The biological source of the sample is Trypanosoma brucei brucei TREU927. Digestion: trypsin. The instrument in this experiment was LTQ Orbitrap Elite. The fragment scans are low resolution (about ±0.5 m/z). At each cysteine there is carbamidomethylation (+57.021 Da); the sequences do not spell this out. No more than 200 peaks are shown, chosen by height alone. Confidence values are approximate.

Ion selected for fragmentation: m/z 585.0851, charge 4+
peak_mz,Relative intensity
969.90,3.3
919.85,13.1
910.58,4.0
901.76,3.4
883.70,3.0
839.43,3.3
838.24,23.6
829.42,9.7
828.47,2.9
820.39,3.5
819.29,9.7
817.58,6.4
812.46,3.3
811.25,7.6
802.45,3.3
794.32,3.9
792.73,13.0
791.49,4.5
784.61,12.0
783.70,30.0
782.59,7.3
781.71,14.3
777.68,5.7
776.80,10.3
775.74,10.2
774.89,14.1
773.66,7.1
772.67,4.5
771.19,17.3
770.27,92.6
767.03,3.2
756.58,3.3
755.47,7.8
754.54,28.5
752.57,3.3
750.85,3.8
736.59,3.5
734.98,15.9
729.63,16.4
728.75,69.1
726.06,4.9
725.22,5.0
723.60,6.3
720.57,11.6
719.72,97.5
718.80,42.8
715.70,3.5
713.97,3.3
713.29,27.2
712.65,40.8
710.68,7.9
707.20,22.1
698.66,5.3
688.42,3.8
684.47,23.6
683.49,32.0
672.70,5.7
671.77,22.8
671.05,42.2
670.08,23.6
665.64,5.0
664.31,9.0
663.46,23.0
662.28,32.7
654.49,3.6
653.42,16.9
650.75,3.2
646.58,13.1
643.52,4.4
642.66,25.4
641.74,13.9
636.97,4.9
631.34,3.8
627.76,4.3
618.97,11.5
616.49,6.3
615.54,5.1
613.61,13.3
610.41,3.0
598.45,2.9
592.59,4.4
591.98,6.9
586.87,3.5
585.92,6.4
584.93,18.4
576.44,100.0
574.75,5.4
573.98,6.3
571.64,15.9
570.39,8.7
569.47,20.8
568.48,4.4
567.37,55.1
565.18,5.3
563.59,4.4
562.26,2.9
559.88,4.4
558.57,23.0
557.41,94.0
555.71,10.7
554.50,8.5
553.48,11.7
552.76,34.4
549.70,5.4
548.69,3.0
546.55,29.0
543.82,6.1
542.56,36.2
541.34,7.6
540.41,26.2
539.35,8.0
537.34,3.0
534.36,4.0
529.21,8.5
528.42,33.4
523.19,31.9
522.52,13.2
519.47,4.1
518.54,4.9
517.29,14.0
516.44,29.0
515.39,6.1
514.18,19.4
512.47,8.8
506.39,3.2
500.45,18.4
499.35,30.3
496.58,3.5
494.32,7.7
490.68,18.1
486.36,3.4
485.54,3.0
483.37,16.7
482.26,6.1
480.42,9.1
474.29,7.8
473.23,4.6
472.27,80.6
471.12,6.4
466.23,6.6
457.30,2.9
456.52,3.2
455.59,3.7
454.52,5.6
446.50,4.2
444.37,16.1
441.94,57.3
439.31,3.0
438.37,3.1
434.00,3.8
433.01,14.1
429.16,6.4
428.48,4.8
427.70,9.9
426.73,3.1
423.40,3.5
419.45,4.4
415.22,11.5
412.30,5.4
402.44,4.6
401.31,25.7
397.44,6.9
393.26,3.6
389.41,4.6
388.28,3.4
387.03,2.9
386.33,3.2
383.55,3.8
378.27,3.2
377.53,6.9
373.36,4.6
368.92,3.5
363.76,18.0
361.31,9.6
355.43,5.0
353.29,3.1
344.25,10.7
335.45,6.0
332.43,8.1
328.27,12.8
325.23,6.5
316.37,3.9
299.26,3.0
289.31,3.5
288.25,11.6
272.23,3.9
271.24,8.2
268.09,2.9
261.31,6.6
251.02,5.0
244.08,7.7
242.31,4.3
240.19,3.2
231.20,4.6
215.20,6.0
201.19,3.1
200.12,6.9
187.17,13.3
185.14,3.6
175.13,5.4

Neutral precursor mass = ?
Neutral mass: 2336.311 Da; formula: (m/z − 1.00728) × 4.

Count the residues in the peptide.
21 residues long.

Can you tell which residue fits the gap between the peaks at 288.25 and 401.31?
The spacing comes out at 113.06. That corresponds to leucine or isoleucine (L/I), residue mass 113.08.

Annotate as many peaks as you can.
mz,ion
288.25,y2
401.31,y3
402.44,y3+i
423.40,b4
441.94,b8(2+)
499.35,b9(2+)
542.56,y9(2+)
552.76,y15(3+)
642.66,y11(2+)
671.05,y12(2+)
683.49,b6
718.80,y19(3+)
728.75,y13(2+)
754.54,b7
755.47,b7+i
781.71,b15(2+)
792.73,y14(2+)
838.24,b16(2+)
919.85,b17(2+)

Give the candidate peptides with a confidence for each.
1) ALTHFLAQDGTVGHLLYVLLR (confidence 90%)

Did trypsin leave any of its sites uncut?
Zero.

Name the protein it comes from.
Uncharacterized protein (Tb06.3D8.320, Q583U2), residues 339 to 359.

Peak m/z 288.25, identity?
The ion at m/z 288.25 is y2, corresponding to the last 2 residues (LR), charge 1+.